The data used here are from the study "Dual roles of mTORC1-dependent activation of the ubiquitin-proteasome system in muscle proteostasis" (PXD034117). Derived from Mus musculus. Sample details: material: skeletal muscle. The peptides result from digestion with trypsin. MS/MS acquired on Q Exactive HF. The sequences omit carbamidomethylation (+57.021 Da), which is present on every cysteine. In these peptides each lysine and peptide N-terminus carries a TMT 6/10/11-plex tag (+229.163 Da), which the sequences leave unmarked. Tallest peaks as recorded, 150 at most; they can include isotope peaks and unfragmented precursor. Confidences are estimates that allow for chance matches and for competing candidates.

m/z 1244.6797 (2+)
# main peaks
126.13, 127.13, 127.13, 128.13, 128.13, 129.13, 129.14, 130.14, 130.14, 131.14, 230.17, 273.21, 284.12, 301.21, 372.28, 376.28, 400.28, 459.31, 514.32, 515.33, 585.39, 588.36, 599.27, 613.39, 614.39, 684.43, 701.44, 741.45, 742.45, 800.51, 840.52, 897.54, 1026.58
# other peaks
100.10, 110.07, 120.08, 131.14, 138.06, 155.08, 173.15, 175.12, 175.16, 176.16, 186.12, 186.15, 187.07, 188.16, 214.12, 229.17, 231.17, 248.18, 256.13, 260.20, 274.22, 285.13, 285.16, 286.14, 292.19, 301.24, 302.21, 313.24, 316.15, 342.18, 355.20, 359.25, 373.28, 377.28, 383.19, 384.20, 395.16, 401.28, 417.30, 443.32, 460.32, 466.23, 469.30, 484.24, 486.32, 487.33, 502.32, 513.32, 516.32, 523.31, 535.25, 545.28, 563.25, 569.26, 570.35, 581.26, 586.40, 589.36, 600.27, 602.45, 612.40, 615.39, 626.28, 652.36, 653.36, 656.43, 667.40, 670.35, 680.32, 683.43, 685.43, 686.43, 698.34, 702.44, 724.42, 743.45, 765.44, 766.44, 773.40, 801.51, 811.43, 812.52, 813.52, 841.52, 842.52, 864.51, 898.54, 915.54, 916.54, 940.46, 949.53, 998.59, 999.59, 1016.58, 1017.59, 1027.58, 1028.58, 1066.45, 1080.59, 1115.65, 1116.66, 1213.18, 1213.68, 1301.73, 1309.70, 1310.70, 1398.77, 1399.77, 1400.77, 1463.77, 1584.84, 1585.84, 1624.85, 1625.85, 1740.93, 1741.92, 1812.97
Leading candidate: AVNVAGVGEPGEVTDVIEM(ox)K, high
Modifications: oxidation on M19
Formula: C102[13C]8H184N24[15N]2O36S
Calculated monoisotopic mass: 2487.3296 Da
Mass error: +6.1 ppm
Explained intensity: 93%
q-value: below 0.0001
Source protein: Titin (Ttn, A2ASS6)
Position in protein: 18286-18305
Neutral mass: 2487.345 Da
Stretches of unproven order: P10-E12, T14-D15
Identified fragments:
reporter 126.13
reporter 127.13
reporter 127.13
reporter 128.13
reporter 128.13
reporter 129.13
reporter 129.14
reporter 130.14
reporter 130.14
reporter 131.14
reporter 131.14
internal PG 155.08
internal VN-28 186.12
internal GE 187.07
internal VN 214.12
tag ion 230.17
tag ion isotope 231.17
a1 273.21
a1 isotope 274.22
internal GEP 284.12
internal GEP isotope 285.13
internal NVA 285.16
internal VGE 286.14
b1 301.21
b1 isotope 302.21
internal VTD 316.15
internal NVAG 342.18
y1-17 359.25
a2 372.28
a2 isotope 373.28
y1 376.28
y1 isotope 377.28
internal VGEP 383.19
internal VGEP isotope 384.20
b2 400.28
b2 isotope 401.28
y2-64 459.31
y2-64 isotope 460.32
internal PGEVT 484.24
a3 486.32
a3 isotope 487.33
b3 514.32
b3 isotope 515.33
b3 2nd isotope 516.32
y2 523.31
a4 585.39
a4 isotope 586.40
y3-64 588.36
y3-64 isotope 589.36
internal PGEVTD 599.27
internal PGEVTD isotope 600.27
b4 613.39
b4 isotope 614.39
b4 2nd isotope 615.39
y3 652.36
y3 isotope 653.36
a5 656.43
b5-17 667.40
b5 684.43
b5 isotope 685.43
b5 2nd isotope 686.43
y4-64 701.44
y4-64 isotope 702.44
b6-17 724.42
b6 741.45
b6 isotope 742.45
b6 2nd isotope 743.45
y4 765.44
y4 isotope 766.44
y5-64 800.51
y5-64 isotope 801.51
a7 812.52
a7 isotope 813.52
b7 840.52
b7 isotope 841.52
b7 2nd isotope 842.52
y5 864.51
b8 897.54
b8 isotope 898.54
y6-64 915.54
y6-64 isotope 916.54
a9 998.59
a9 isotope 999.59
y7-64 1016.58
y7-64 isotope 1017.59
b9 1026.58
b9 isotope 1027.58
b9 2nd isotope 1028.58
y7 1080.59
y8-64 1115.65
y8-64 isotope 1116.66
y10-64 1301.73
b12 1309.70
b12 isotope 1310.70
y11-64 1398.77
y11-64 isotope 1399.77
y11-64 2nd isotope 1400.77
y13-64 1584.84
y13-64 isotope 1585.84
b15 1624.85
b15 isotope 1625.85
y15-64 1740.93
y15-64 isotope 1741.92